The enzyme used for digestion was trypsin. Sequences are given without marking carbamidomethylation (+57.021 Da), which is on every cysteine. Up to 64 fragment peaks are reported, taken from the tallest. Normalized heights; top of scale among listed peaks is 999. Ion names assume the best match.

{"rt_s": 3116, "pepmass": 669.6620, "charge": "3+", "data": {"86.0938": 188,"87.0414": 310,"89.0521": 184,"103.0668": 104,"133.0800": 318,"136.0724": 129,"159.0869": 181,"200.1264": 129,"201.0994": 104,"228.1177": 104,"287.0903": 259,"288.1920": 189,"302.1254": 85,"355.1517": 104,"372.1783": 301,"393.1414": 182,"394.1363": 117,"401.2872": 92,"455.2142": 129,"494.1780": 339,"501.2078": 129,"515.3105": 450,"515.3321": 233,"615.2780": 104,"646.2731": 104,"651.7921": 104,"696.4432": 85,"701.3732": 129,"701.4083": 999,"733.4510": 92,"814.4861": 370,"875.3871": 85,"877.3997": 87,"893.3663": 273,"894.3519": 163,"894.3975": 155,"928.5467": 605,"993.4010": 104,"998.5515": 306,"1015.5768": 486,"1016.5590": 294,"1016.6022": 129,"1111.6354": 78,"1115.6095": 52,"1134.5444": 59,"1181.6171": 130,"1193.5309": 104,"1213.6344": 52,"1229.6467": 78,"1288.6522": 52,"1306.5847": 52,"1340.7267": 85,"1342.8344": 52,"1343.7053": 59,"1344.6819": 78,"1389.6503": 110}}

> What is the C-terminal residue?
Arginine [R].

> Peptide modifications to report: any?
No, none to report.

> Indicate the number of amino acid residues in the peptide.
It has 17 residues.

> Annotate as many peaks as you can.
- 401.29: y3 +IIR
- 515.33: y4 +N
- 701.41: y5 +W
- 814.49: y6 +L
- 928.55: y7 +N
- 1015.58: y8 +S
- 1229.65: y10 +DV
- 1343.71: y11 +N
- 893.37: b8
- 1306.58: b12
- 998.55: y8-NH3
- 646.27: b6-H2O
- 393.14: int YND
- 86.09: immonium L/I

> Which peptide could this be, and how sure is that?
DGNITYNDVSNLWNIIR
Match confidence: very strong

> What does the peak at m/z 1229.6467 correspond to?
Identity of m/z 1229.6467: y10 - the last 10 residues (DVSNLWNIIR), charge 1+.

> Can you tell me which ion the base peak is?
That's y5 at m/z 701.4083, in other words the last 5 residues (WNIIR), charge 1+.

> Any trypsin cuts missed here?
No missed sites.